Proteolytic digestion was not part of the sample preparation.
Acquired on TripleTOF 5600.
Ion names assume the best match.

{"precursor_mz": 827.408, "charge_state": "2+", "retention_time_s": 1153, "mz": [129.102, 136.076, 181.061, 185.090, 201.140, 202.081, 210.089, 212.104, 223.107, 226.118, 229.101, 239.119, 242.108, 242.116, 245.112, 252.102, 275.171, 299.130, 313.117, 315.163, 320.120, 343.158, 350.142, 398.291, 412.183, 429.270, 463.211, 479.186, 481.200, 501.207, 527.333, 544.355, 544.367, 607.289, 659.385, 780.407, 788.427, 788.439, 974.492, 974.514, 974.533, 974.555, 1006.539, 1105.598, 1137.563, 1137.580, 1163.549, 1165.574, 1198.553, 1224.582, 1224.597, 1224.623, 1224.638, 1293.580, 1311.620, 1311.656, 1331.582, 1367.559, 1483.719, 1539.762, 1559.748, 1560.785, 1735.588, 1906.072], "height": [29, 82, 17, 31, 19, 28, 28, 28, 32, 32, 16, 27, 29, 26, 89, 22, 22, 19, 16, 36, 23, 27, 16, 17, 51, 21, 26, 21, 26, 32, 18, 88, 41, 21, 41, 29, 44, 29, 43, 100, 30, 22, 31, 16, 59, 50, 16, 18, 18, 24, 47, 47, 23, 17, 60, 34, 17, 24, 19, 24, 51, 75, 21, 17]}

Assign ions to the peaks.
y2 275.17, y4 544.36, y5 659.39, y6 788.43, y7 974.51, y8 1137.56, y9 1224.60, y10 1311.62, b2 185.09, b3 242.12, b4 343.16, y4-17 527.33, y10-18 1293.58, b5-18 412.18, a4 315.16, int LRK 398.29, int YWE 479.19, Y immonium 136.08

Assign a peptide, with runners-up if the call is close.
(ac)-AAGTSSYWEDLRKQ
Confidence: 99%